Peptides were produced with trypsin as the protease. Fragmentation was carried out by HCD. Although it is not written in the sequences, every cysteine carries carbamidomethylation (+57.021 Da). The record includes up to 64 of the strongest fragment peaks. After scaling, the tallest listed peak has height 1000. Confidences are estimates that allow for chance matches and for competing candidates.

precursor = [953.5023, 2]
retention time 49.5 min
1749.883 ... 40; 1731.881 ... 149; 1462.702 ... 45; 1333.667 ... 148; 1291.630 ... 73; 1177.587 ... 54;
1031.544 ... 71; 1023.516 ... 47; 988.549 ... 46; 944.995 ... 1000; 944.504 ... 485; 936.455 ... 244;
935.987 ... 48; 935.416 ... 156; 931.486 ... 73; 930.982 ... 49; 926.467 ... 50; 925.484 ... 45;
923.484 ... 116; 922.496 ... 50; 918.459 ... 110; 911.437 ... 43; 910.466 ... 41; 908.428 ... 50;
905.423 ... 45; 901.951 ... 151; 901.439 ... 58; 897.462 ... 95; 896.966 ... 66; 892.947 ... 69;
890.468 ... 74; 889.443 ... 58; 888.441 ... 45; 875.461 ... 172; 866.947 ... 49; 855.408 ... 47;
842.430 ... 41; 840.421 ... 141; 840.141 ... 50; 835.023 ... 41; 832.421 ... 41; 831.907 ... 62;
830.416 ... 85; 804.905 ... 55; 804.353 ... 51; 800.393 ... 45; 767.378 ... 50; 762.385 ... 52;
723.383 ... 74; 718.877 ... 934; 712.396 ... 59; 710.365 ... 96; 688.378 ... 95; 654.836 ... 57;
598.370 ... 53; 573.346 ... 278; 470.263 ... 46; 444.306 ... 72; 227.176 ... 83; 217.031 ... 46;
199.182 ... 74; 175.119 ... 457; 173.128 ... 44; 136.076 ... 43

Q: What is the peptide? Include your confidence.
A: ILAGDKNYITEDELRR
Assignment confidence: secure, 99%

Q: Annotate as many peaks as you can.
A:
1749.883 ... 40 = none; 1731.881 ... 149 = b15; 1462.702 ... 45 = b13; 1333.667 ... 148 = b12; 1291.630 ... 73 = y10-NH3; 1177.587 ... 54 = y9-NH3;
1031.544 ... 71 = y8; 1023.516 ... 47 = none; 988.549 ... 46 = b9; 944.995 ... 1000 = precursor-NH3 2+; 944.504 ... 485 = precursor-H2O 2+; 936.455 ... 244 = none;
935.987 ... 48 = none; 935.416 ... 156 = none; 931.486 ... 73 = none; 930.982 ... 49 = none; 926.467 ... 50 = none; 925.484 ... 45 = none;
923.484 ... 116 = none; 922.496 ... 50 = none; 918.459 ... 110 = y7; 911.437 ... 43 = none; 910.466 ... 41 = none; 908.428 ... 50 = none;
905.423 ... 45 = none; 901.951 ... 151 = none; 901.439 ... 58 = y7-NH3; 897.462 ... 95 = y15 2+ 13C; 896.966 ... 66 = y15 2+; 892.947 ... 69 = none;
890.468 ... 74 = none; 889.443 ... 58 = none; 888.441 ... 45 = y15-NH3 2+; 875.461 ... 172 = b8; 866.947 ... 49 = none; 855.408 ... 47 = none;
842.430 ... 41 = none; 840.421 ... 141 = y14 2+; 840.141 ... 50 = none; 835.023 ... 41 = none; 832.421 ... 41 = none; 831.907 ... 62 = y14-NH3 2+;
830.416 ... 85 = none; 804.905 ... 55 = y13 2+; 804.353 ... 51 = none; 800.393 ... 45 = y6-NH3; 767.378 ... 50 = y12-H2O 2+; 762.385 ... 52 = none;
723.383 ... 74 = none; 718.877 ... 934 = y11 2+; 712.396 ... 59 = b7; 710.365 ... 96 = y11-NH3 2+; 688.378 ... 95 = y5; 654.836 ... 57 = y10 2+;
598.370 ... 53 = none; 573.346 ... 278 = y4; 470.263 ... 46 = b5; 444.306 ... 72 = y3; 227.176 ... 83 = b2; 217.031 ... 46 = none;
199.182 ... 74 = a2; 175.119 ... 457 = y1; 173.128 ... 44 = none; 136.076 ... 43 = immonium Y

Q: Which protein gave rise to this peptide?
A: Alpha-actinin-1 (Actn1, Q7TPR4), residues 835 to 850.

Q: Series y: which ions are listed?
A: y1, y3, y4, y5, y7, y8, y10, y11, y13, y14 and y15.

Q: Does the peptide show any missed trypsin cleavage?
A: Cleavage was missed after K6 and R15, for a total of 2.